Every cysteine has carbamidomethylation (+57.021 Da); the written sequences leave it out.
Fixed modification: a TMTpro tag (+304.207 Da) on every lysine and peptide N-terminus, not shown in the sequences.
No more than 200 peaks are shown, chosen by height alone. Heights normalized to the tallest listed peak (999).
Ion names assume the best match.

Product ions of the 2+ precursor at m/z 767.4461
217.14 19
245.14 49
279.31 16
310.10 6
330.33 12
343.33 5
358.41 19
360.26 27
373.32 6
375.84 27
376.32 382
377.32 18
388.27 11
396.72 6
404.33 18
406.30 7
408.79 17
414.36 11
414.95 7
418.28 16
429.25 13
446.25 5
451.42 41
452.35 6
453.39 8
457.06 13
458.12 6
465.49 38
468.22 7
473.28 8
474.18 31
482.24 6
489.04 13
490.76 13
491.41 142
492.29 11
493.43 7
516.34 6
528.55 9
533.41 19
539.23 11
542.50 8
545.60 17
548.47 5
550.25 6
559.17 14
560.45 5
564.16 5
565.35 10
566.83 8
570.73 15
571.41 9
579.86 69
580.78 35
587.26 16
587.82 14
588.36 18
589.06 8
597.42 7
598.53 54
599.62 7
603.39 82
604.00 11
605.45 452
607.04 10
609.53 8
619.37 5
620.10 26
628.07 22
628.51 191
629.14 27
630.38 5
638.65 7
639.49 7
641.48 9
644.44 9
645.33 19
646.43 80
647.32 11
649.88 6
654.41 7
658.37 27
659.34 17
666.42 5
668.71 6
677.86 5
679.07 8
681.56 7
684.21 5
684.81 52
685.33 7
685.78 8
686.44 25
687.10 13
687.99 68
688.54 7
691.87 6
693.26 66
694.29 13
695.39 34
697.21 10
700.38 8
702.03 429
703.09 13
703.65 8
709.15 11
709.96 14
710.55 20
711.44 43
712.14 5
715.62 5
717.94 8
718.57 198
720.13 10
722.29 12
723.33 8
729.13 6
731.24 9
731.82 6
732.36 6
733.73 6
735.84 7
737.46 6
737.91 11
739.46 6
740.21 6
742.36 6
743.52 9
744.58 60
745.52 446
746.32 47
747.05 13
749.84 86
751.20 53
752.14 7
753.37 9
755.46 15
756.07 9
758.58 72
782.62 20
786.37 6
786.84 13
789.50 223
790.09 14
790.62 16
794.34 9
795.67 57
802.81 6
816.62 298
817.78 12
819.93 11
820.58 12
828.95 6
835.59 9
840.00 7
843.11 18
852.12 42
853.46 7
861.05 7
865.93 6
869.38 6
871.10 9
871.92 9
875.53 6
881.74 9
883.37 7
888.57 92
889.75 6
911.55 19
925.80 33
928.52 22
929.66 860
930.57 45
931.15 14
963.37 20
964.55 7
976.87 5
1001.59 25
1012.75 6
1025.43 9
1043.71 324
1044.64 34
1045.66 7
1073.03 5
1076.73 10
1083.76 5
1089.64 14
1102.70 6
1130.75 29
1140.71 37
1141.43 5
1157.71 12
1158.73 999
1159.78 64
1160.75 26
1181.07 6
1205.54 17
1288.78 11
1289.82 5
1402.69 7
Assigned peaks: y3 or a1 at 376.32; y4 at 491.41; y4 13C at 492.29; y5 at 605.45; b3-H2O at 628.51; b3 at 646.43; b3 13C at 647.32; y6 at 718.57; b4 at 745.52; b4 13C at 746.32; precursor-H2O 2+ at 758.58; y7 at 789.50; b5 at 816.62; b5 13C at 817.78; y8 at 888.57; y8 13C at 889.75; b6 at 929.66; b6 13C at 930.57; y9 at 1001.59; b7 at 1043.71; b7 13C at 1044.64; b8-H2O at 1140.71; b8 at 1158.73; b8 13C at 1159.78
Candidate: VEIVAINDPFI - firm, 99%
Modified residues: only the fixed ones
Chemical formula: C66[13C]7H117N13[15N]2O20
Calculated monoisotopic mass: 1532.8775 Da
Matched intensity: 62%
Bonds covered: 7 of 10
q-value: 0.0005
Measured neutral mass: 1532.878 Da

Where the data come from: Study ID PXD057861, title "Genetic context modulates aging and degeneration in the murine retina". Biological source: Mus musculus. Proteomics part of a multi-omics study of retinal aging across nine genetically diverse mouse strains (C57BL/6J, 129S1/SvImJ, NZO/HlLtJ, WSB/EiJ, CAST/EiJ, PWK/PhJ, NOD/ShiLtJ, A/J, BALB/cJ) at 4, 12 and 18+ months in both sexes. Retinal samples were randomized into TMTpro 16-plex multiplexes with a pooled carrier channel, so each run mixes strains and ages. Sample conditions: material: retina; mixed conditions: nine mouse strains at 4, 12 and 18 months, both sexes, plus pooled carrier channel. For digestion, trypsin was used. Instrument: Orbitrap Eclipse; fragmentation: CID. Fragments were measured at unit resolution, so match them within 0.5 m/z.